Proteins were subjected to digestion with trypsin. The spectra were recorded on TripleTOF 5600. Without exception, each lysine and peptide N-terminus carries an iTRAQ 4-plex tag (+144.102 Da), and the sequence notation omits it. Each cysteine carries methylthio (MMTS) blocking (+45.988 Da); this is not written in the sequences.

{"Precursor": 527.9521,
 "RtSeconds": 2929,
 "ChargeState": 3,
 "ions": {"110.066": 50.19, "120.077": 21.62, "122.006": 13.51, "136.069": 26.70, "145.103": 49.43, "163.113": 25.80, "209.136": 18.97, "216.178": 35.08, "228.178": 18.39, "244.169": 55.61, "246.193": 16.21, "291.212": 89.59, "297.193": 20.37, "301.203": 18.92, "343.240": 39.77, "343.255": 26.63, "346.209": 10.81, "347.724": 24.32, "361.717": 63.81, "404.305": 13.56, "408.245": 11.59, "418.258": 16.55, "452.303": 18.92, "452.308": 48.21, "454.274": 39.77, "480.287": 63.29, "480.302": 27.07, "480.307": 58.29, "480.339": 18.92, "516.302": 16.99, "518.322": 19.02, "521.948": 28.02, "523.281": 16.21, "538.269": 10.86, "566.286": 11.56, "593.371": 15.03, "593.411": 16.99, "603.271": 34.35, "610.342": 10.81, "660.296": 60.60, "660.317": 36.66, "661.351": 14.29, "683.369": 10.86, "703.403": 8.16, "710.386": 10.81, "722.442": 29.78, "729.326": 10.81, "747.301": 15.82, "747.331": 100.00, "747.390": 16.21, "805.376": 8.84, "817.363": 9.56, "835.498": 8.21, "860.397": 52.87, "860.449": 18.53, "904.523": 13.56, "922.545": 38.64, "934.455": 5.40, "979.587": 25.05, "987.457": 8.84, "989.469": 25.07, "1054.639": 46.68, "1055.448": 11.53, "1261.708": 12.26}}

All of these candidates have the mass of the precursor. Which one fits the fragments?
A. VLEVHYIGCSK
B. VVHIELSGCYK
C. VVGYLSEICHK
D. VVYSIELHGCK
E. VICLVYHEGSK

B

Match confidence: 99%
Assigned peaks:
216.178  a(1)
291.212  y(1)
297.193  b(4)(2+)
343.240  b(2)
361.717  b(5)(2+)
418.258  b(6)(2+)
452.308  a(3)
454.274  y(2)
480.307  b(3)
521.948  p-H2O(3+)
603.271  y(3)
660.296  y(4)
722.442  b(5)
729.326  y(5)-H2O
747.331  y(5)
835.498  b(6)
860.397  y(6)
904.523  b(7)-H2O
922.545  b(7)
979.587  b(8)
989.469  y(7)